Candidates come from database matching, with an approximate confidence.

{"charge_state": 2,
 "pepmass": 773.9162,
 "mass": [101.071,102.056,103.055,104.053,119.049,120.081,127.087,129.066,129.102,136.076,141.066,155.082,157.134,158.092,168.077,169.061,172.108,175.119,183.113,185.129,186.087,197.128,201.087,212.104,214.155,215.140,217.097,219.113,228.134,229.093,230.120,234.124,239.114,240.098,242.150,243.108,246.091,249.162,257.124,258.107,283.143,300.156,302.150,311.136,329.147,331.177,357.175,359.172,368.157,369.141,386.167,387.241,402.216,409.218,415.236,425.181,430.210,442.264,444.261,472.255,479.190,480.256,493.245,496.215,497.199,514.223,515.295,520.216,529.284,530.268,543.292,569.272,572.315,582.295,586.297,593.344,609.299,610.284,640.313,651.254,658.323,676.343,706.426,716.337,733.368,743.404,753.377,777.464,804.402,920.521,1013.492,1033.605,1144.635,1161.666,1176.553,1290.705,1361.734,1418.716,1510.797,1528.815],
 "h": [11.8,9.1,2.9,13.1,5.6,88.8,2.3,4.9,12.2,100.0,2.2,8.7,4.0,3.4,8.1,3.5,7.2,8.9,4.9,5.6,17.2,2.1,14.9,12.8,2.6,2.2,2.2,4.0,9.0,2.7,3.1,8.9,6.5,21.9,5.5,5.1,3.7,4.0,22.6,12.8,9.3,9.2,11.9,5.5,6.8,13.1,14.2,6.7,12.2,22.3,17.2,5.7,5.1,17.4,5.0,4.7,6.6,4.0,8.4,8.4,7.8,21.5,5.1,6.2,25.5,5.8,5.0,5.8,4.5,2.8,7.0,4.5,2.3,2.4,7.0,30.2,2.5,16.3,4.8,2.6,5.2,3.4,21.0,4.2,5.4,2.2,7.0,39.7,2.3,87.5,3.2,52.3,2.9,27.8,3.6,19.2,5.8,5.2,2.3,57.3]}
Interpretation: QGAEQIE(me)AILASFR, good, 90%
Modified residues: methylation on E7 | Elemental formula: C68H111N19O22 | Calculated mass: 1545.8151 Da | Intensity explained: 59% | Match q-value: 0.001 | Protein's organism: Bacillus subtilis | Order taken from the database: Q1-G2, S12-F13
Ions assigned: {"101.071": "a(1)+", "102.056": "imm(E)", "120.081": "imm(F)", "129.066": "int GA", "157.134": "int AI-CO", "158.092": "a(2)+", "168.077": "b(2)-H2O+", "169.061": "b(2)-NH3+", "175.119": "y(1)+", "185.129": "int AI", "186.087": "b(2)+", "201.087": "int AE", "214.155": "int QI-CO", "239.114": "b(3)-H2O+", "240.098": "b(3)-NH3+", "242.150": "int QI", "257.124": "b(3)+", "258.107": "int EQ", "311.136": "int AEQ-H2O", "329.147": "int AEQ", "368.157": "b(4)-H2O+", "369.141": "b(4)-NH3+", "386.167": "b(4)+", "409.218": "y(3)+", "480.256": "y(4)+", "496.215": "b(5)-H2O+", "497.199": "b(5)-NH3+", "514.223": "b(5)+", "593.344": "y(5)+", "609.299": "b(6)-H2O+", "610.284": "b(6)-NH3+", "706.426": "y(6)+", "777.464": "y(7)+", "920.521": "y(8)+", "1033.605": "y(9)+", "1144.635": "y(10)-NH3+", "1161.666": "y(10)+", "1290.705": "y(11)+", "1361.734": "y(12)+"}

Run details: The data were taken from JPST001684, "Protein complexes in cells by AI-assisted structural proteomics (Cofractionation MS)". Biological source: Bacillus subtilis subsp. subtilis str. 168. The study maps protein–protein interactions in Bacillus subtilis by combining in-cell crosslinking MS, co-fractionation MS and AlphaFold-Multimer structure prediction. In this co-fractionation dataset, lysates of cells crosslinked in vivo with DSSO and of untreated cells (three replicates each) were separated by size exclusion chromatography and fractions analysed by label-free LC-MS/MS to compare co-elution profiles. Sample details: strain: 168. Cleaved with trypsin. Instrument: Q Exactive.